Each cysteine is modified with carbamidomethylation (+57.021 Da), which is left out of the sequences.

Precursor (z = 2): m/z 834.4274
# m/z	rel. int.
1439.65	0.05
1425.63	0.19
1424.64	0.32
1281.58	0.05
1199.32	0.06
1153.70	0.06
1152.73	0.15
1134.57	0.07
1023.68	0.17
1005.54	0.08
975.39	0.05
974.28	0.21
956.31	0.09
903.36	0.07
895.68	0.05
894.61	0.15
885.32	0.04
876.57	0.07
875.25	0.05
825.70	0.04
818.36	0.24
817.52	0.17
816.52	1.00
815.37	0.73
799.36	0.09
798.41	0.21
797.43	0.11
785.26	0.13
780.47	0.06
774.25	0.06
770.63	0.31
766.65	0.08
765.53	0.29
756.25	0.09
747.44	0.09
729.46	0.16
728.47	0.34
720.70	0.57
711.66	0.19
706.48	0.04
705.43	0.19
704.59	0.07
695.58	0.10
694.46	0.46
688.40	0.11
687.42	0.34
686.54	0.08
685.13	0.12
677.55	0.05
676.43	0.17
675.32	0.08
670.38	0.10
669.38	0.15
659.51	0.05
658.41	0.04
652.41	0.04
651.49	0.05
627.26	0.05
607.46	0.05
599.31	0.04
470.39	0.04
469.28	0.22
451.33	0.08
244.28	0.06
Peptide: VEASEEEEAPKPKPK 99%
Modified residues: none; Error: -0.7 ppm; Intensity explained: 45%
Assigned peaks: 244.28 (y(2)); 451.33 (y(4)-H2O); 469.28 (y(4)); 470.39 (y(4) M+1); 627.26 (b(6)-H2O); 676.43 (y(6)-H2O); 685.13 (y(12)^2); 694.46 (y(6)); 695.58 (y(6) M+1); 720.70 (y(13)^2); 756.25 (b(7)-H2O); 765.53 (y(7)); 766.65 (y(7) M+1); 774.25 (b(7)); 785.26 (y(14)^2); 876.57 (y(8)-H2O); 885.32 (b(8)-H2O); 894.61 (y(8)); 895.68 (y(8) M+1); 903.36 (b(8)); 956.31 (b(9)-H2O); 974.28 (b(9)); 975.39 (b(9) M+1); 1005.54 (y(9)-H2O); 1023.68 (y(9)); 1134.57 (y(10)-H2O); 1152.73 (y(10)); 1153.70 (y(10) M+1); 1281.58 (y(11)); 1424.64 (b(13)); 1425.63 (b(13) M+1); 1439.65 (y(13))

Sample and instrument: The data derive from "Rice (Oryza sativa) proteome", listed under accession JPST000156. The sample derives from Oryza sativa. Proteins were proteolysed with trypsin. Run on LTQ Orbitrap. Fragment m/z values are accurate only to about 0.5.